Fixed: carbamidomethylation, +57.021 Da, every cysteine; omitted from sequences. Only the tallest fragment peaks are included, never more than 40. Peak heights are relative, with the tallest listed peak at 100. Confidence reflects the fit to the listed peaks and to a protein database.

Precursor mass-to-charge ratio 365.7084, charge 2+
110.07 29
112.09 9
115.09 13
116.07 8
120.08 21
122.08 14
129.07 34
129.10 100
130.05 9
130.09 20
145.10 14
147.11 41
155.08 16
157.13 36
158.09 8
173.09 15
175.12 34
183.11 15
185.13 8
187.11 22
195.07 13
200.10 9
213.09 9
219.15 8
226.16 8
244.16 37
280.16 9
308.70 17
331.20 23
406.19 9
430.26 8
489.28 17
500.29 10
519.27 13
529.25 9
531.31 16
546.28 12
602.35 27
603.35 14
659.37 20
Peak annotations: 147.11 y1 +K | 244.16 y2 +P | 331.20 y3 +S | 430.26 y4 +V | 531.31 y5 +T | 602.35 y6 +A | 659.37 y7 +G | 129.07 b2 +AG | 200.10 b3 +A | 129.10 y1-H2O | 130.09 y1-NH3 | 226.16 y2-H2O
Potential peptides:
* AGATVSPK (confidence 99%)
PTMs: none | Molecular formula: C31H55N9O11 | Theoretical neutral mass: 729.4021 Da | Matched intensity: 46% | Precursor neutral mass: 729.402 Da

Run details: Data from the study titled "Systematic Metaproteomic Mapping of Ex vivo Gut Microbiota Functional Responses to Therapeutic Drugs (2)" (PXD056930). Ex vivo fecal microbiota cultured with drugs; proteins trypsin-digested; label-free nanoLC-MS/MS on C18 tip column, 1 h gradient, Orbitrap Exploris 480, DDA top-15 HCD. Recorded for this sample: organism: human gut metagenome; material: feces (ex vivo cultured gut microbiota). The protease used was trypsin. Fragment spectra were generated by HCD and measured on Orbitrap Exploris 480.